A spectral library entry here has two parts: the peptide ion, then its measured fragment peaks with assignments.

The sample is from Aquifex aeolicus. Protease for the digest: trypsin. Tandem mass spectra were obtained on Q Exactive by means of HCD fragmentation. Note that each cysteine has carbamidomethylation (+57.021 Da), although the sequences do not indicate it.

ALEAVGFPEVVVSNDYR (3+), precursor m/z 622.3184
BEGIN PEAKS
157.134 <47> "a2"
171.113 <10> "int AV"
171.149 <14> "int VV-28"
175.119 <13> "y1"
177.102 <9>
183.113 <4>
185.128 <32> "b2"
185.164 <6>
186.124 <4>
187.108 <4> "int VS"
199.108 <11> "int PE-28"
199.144 <8> "int VV"
200.140 <5>
201.087 <7> "int EA"
201.123 <5>
227.102 <31> "int PE"
228.134 <7> "int AVG"
243.134 <5> "int LE"
244.092 <4>
249.122 <4>
282.143 <4>
290.186 <4>
298.175 <4>
314.171 <19> "b3"
326.171 <21> "int PEV"
338.182 <65> "y2"
371.191 <6>
374.170 <4> "int FPE"
377.181 <6> "y6^2+"
385.208 <16> "b4"
397.245 <4>
425.239 <10> "int PEVV"
453.205 <4> "y3"
456.285 <6> "a5"
484.278 <8> "b5"
502.263 <4>
504.246 <4>
530.258 <8>
541.299 <5> "b6"
567.254 <17> "y4"
589.296 <22> "y10^2+"
598.336 <6>
600.347 <5>
601.261 <5>
617.334 <4>
629.331 <8>
643.346 <6>
654.284 <100> "y5"
660.367 <6> "a7"
670.350 <4> "b7-18"
688.369 <23> "b7"
736.337 <4>
753.353 <89> "y6"
841.411 <4>
852.422 <67> "y7"
909.546 <8>
914.460 <13> "b9"
951.489 <28> "y8"
1014.525 <6>
1015.542 <4>
1016.560 <4>
1080.532 <9> "y9"
1121.569 <4>
1177.586 <28> "y10"
END PEAKS
Confidence in the match: very strong

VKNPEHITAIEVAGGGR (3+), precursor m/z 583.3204
BEGIN PEAKS
153.360 <25>
157.135 <22>
175.119 <26> "y1"
185.165 <29>
187.144 <56> "int IT-28"
200.139 <68>
201.124 <38>
213.160 <21>
215.139 <72> "int IT"
228.135 <27> "int VAG"
228.171 <46> "b2"
287.553 <26>
325.722 <20>
346.184 <76> "y4"
353.187 <26> "b6^2+"
417.221 <100> "y5"
445.839 <24>
495.771 <25> "b9^2+"
516.289 <77> "y6"
616.833 <30> "b11^2+"
628.334 <47>
629.345 <27>
645.331 <87> "y7"
666.167 <23>
671.997 <25>
737.323 <56>
758.412 <45> "y8"
760.899 <30> "y15^2+"
761.390 <38>
837.401 <32>
888.386 <25>
930.497 <67> "y10"
END PEAKS
Confidence in the match: very strong

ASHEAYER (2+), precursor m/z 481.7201
BEGIN PEAKS
159.076 <8> "b2"
175.119 <24> "y1"
225.098 <13> "int SH"
234.135 <5>
239.114 <7> "int HE-28"
249.097 <5> "int HE-18"
260.114 <9>
267.109 <12> "int HE"
278.125 <16> "b3-18"
296.134 <13> "b3"
367.509 <5>
384.675 <10>
402.685 <100> "y6^2+"
425.178 <12> "b4"
428.744 <8>
429.726 <9>
433.392 <6>
437.199 <10> "y7-18^2+"
446.200 <24> "y7^2+"
455.195 <5>
464.202 <6>
467.224 <14> "y3"
472.715 <11> "p-18^2+"
538.260 <69> "y4"
612.382 <6>
649.296 <9> "y5-18"
667.304 <88> "y5"
715.536 <5>
743.400 <6>
804.364 <14> "y6"
835.413 <7>
836.463 <11>
985.108 <5>
END PEAKS
Confidence in the match: very strong